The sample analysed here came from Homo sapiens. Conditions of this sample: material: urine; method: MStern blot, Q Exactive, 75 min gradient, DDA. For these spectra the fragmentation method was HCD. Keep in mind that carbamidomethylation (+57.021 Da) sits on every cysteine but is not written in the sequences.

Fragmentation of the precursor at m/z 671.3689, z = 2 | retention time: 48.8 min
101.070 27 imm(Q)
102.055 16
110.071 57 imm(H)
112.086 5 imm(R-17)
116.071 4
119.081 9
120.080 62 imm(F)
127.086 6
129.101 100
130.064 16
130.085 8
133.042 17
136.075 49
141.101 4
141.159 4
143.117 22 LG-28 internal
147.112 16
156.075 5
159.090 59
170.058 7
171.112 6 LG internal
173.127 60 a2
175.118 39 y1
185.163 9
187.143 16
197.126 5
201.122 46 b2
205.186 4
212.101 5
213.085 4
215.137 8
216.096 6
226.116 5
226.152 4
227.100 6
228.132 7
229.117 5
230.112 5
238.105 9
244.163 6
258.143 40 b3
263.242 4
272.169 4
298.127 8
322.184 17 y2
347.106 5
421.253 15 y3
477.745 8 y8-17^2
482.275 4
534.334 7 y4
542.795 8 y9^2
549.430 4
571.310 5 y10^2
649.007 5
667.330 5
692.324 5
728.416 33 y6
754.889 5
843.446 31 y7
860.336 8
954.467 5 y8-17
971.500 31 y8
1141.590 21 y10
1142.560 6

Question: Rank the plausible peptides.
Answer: SLGLQDGHLVFR - 99%

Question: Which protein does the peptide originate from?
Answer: Basement membrane-specific heparan sulfate proteoglycan core protein (HSPG2, P98160), residues 4261 to 4272.

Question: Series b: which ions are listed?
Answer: b2 and b3.